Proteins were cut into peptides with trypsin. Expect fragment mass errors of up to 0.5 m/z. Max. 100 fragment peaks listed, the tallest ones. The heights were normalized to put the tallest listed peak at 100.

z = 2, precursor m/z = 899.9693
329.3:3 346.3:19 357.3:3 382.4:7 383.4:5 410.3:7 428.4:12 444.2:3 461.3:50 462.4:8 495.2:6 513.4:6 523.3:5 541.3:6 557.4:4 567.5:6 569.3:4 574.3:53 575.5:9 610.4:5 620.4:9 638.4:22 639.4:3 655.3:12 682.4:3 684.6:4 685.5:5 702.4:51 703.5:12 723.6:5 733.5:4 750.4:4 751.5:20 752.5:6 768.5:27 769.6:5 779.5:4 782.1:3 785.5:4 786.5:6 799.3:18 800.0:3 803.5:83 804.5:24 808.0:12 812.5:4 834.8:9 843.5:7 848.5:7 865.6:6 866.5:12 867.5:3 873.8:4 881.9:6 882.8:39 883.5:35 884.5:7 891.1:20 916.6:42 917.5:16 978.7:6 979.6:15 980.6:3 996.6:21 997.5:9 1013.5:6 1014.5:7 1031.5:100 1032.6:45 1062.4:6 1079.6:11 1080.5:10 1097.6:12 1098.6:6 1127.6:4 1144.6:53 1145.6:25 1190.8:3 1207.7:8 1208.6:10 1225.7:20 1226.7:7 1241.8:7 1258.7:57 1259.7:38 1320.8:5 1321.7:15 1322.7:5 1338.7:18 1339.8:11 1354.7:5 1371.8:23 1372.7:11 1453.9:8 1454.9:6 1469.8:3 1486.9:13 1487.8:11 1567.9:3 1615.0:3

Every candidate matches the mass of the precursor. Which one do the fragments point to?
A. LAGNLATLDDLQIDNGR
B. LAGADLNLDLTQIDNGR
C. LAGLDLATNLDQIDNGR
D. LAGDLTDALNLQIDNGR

B. b and y ion matches: 15 for A, 26 for B, 14 for C and 15 for D.

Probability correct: 0.99
Ions assigned:
  329.3 y3-NH3
  346.3 y3
  410.3 b5-H2O
  428.4 b5
  444.2 y4-NH3
  461.3 y4
  462.4 y4+i
  513.4 a6
  523.3 b6-H2O
  541.3 b6
  557.4 y5-NH3
  574.3 y5
  575.5 y5+i
  638.4 b7-NH3
  639.4 b7-NH3+i
  655.3 b7
  702.4 y6
  703.5 y6+i
  750.4 b8-H2O
  751.5 b8-NH3
  752.5 b8-NH3+i
  768.5 b8
  769.6 b8+i
  779.5 y14^2
  785.5 y7-H2O
  803.5 y7
  804.5 y7+i
  808.0 y15^2
  843.5 y16^2
  866.5 b9-NH3
  867.5 b9-NH3+i
  883.5 b9
  884.5 b9+i
  891.1 prec-H2O^2
  916.6 y8
  917.5 y8+i
  978.7 b10-H2O
  979.6 b10-NH3
  980.6 b10-NH3+i
  996.6 b10
  997.5 b10+i
  1013.5 y9-H2O
  1014.5 y9-NH3
  1031.5 y9
  1032.6 y9+i
  1079.6 b11-H2O
  1097.6 b11
  1098.6 b11+i
  1127.6 y10-NH3
  1144.6 y10
  1145.6 y10+i
  1207.7 b12-H2O
  1208.6 b12-NH3
  1225.7 b12
  1226.7 b12+i
  1258.7 y11
  1259.7 y11+i
  1320.8 b13-H2O
  1321.7 b13-NH3
  1322.7 b13-NH3+i
  1338.7 b13
  1339.8 b13+i
  1354.7 y12-NH3
  1371.8 y12
  1372.7 y12+i
  1453.9 b14
  1454.9 b14+i
  1469.8 y13-NH3
  1486.9 y13
  1487.8 y13+i
  1567.9 b15